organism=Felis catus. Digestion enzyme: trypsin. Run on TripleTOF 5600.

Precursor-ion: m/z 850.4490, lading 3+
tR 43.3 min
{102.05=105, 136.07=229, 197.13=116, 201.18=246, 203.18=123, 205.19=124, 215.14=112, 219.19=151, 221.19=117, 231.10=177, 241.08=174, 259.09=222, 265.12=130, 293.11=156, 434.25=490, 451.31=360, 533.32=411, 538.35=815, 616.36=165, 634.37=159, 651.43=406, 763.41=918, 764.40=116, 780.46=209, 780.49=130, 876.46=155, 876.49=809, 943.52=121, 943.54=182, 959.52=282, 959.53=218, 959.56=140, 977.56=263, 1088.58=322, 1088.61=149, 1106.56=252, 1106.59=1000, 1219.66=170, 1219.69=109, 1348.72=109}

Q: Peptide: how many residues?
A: It has 16 residues.

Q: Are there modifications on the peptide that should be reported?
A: Yes. Reportable: an iTRAQ 8-plex tag on the N-terminus and an iTRAQ 8-plex tag on K16.

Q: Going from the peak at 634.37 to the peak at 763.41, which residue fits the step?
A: The gap equals 129.04 and corresponds to glutamate (E), which has a residue mass of 129.04.

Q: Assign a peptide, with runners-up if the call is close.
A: [iTRAQ8plex]-EVTEITEIEEEYEISK[iTRAQ8plex]
Estimated confidence: firm, 99%

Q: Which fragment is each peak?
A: [(451.31, "y1"), (538.35, "y2"), (651.43, "y3"), (780.49, "y4"), (943.54, "y5"), (434.25, "b1"), (533.32, "b2"), (634.37, "b3"), (763.41, "b4"), (876.49, "b5"), (977.56, "b6"), (1106.59, "b7"), (1219.66, "b8"), (1348.72, "b9"), (616.36, "b3-H2O"), (959.53, "b6-H2O"), (1088.58, "b7-H2O"), (197.13, "int(IT-H2O)"), (215.14, "int(IT)"), (231.10, "int(TE)"), (241.08, "int(EE-H2O)"), (259.09, "int(EE)"), (265.12, "int(EY-CO)"), (293.11, "int(EY)"), (102.05, "imm. E"), (136.07, "imm. Y")]

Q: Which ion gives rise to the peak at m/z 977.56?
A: The ion at m/z 977.56 is b6, corresponding to the first 6 residues (EVTEIT), charge 1+.

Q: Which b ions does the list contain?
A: b1, b2, b3, b4, b5, b6, b7, b8 and b9.

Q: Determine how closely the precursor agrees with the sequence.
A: Calculation gives m/z 850.4492, hence an error of -0.2 ppm.